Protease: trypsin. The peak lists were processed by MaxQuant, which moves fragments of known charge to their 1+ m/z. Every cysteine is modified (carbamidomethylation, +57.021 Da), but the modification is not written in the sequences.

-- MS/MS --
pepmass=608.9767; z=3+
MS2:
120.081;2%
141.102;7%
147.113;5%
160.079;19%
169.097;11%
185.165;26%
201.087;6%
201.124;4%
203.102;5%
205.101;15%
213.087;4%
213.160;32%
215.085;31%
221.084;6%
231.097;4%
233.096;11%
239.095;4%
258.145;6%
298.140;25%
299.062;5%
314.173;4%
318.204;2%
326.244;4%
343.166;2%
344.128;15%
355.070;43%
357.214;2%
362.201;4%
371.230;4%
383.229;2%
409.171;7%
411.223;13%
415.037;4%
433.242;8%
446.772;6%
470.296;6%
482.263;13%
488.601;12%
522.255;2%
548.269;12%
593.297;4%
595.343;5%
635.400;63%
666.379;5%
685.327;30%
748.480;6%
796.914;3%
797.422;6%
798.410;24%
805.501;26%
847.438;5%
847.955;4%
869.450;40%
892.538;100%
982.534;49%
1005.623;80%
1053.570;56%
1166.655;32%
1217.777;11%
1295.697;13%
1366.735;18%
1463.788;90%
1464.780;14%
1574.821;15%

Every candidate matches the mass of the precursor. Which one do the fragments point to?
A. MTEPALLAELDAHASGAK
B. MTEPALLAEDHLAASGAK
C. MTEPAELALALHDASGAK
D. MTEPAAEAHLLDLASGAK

C: MTEPAELALALHDASGAK.

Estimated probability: 0.99
Fragment matches:
- int PA-CO, 141.102
- y1+, 147.113
- int PA, 169.097
- int AE, 201.087
- y2-NH3+, 201.124
- int TE-CO, 203.102
- a2+, 205.101
- int TE-H2O, 213.087
- b2-H2O+, 215.085
- int TE, 231.097
- b2+, 233.096
- y3-NH3+, 258.145
- int EPA, 298.140
- int AEL, 314.173
- y7++, 343.166
- b3-H2O+, 344.128
- y4+, 362.201
- int PAEL, 411.223
- y5+, 433.242
- int PAELA, 482.263
- y15+++, 488.601
- y6+, 548.269
- int PAELAL, 595.343
- y7+, 685.327
- y16++, 796.914
- y8+, 798.410
- y17++, 847.438
- y9+, 869.450
- y10+, 982.534
- y11+, 1053.570
- y12+, 1166.655
- y13+, 1295.697
- y14+, 1366.735
- y15+, 1463.788
- y15+ 13C, 1464.780
- y16-H2O+, 1574.821